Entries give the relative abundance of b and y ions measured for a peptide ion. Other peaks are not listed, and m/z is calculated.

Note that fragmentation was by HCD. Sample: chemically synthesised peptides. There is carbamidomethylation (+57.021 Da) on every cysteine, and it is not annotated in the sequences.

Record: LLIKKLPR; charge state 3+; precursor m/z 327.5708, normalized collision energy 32
[175.119, 19] [y1],[227.175, 6] [b2],[272.172, 39] [y2],[321.227, 26] [y5++],[377.769, 8] [y6++],[385.256, 33] [y3],[434.311, 6] [y7++],[513.351, 100] [y4]
[596.449, 2] [b5],[641.446, 70] [y5],[754.530, 7] [y6]

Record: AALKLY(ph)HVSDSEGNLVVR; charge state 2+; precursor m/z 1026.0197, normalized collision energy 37
[143.081, 4] [b2],[175.119, 30] [y1],[256.166, 9] [b3],[274.187, 6] [y2],[373.256, 5] [y3],[384.261, 11] [b4],[486.340, 7] [y4],[497.345, 34] [b5]
[656.336, 6] [y12++],[657.404, 31] [y6],[740.374, 20] [b6],[777.851, 12] [y13++],[783.353, 5] [b14++],[786.447, 9] [y7],[834.393, 11] [y14++],[873.479, 81] [y8]
[877.433, 21] [b7],[889.430, 4] [b16++],[898.441, 22] [y15++],[954.983, 9] [y16++],[976.502, 15] [b8],[988.506, 15] [y9],[1075.538, 100] [y10],[1174.606, 63] [y11]
[1178.561, 9] [b10],[1311.665, 65] [y12],[1394.635, 10] [b12],[1554.695, 13] [y13],[1667.779, 11] [y14]

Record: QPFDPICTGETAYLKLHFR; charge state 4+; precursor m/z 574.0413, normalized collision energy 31
[175.119, 32] [y1],[226.119, 12] [b2],[286.669, 2] [y4++],[322.187, 15] [y2],[350.716, 6] [y5++],[373.187, 2] [b3],[407.258, 8] [y6++],[459.246, 45] [y3]
[479.261, 3] [y12+++],[488.214, 29] [b4],[488.790, 21] [y7++],[524.309, 19] [y8++],[532.605, 7] [y13+++],[572.330, 52] [y4],[574.832, 73] [y9++],[585.267, 77] [b5]
[602.650, 13] [y15+++],[639.354, 23] [y10++],[667.864, 81] [y11++],[698.351, 33] [b6],[700.425, 50] [y5],[718.388, 100] [y12++],[798.404, 82] [y13++],[813.509, 40] [y6]
[854.946, 3] [y14++],[858.381, 3] [b7],[903.472, 6] [y15++],[976.573, 30] [y7],[1047.610, 15] [y8],[1148.657, 11] [y9],[1334.722, 6] [y11]

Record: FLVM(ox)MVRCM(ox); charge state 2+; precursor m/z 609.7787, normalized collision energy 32
[166.053, 13] [y1],[261.160, 100] [b2],[326.084, 9] [y2],[360.228, 13] [b3],[430.168, 11] [y6++],[479.702, 10] [y7++],[482.185, 29] [y3],[507.264, 5] [b4]
[536.245, 3] [y8++],[581.253, 32] [y4],[712.294, 61] [y5],[859.329, 79] [y6],[958.398, 58] [y7]

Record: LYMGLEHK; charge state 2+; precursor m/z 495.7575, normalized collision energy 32
[147.113, 9] [y1],[277.155, 38] [b2],[284.172, 32] [y2],[357.684, 7] [y6++],[413.214, 7] [y3],[439.215, 9] [y7++],[465.217, 2] [b4],[526.298, 5] [y4]
[583.320, 49] [y5],[714.360, 100] [y6],[877.424, 31] [y7]